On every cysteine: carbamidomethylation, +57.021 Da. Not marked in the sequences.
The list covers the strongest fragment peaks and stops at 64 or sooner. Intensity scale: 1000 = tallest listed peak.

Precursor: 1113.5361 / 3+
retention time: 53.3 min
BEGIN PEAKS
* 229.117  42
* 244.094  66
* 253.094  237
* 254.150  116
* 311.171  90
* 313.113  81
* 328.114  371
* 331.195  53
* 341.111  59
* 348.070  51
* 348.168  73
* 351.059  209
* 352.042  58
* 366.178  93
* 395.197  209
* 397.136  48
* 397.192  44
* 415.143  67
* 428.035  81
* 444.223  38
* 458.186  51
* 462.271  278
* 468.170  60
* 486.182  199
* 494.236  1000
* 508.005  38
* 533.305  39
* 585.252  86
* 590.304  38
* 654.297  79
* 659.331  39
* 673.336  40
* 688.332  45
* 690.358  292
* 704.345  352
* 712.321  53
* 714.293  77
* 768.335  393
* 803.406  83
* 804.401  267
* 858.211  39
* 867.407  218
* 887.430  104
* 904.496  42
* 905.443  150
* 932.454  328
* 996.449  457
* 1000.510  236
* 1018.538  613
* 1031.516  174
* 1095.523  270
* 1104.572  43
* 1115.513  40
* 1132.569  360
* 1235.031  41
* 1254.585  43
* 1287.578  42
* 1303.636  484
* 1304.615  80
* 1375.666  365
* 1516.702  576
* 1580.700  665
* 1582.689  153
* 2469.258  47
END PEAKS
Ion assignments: 395.20 y3, 654.30 y5, 768.34 y6, 867.41 y7, 996.45 y8, 1095.52 y9, 1580.70 y14, 253.09 b2, 366.18 b3, 494.24 b4, 690.36 b6, 804.40 b7, 905.44 b8, 1018.54 b9, 1132.57 b10, 1303.64 b12, 331.20 y3-CH4SO, 704.35 y6-CH4SO, 803.41 y7-CH4SO, 932.45 y8-CH4SO, 1031.52 y9-CH4SO, 1304.62 y12-CH4SO, 1516.70 y14-CH4SO, 348.17 b3-H2O, 673.34 b6-NH3, 887.43 b8-H2O, 444.22 b8-H2O²⁺, 1000.51 b9-H2O, 229.12 int(DI), 311.17 int(PVN), 328.11 int(PDD), 486.18 int(PDDSA), 585.25 int(PDDSAV)
Ranked matches:
#1 HDIQPVNTINNGAIASIPDDSAVEVNCVM(ox)TK	firm, 99%
Modifications: oxidation on M29
Elemental formula: C139H228N40O51S2
Calculated monoisotopic mass: 3337.5919 Da
Share of listed intensity explained: 78%
Backbone bonds with an ion: 16 of 30
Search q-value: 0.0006
Observed mass: 3337.586 Da
Stretches of unproven order: H1-D2, P5-V6, N11-G12, A13-I17, P18-A22, C27-V28, M29-K31

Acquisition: Experimental condition: organism: Bacillus sp. Proteins were cut into peptides with trypsin.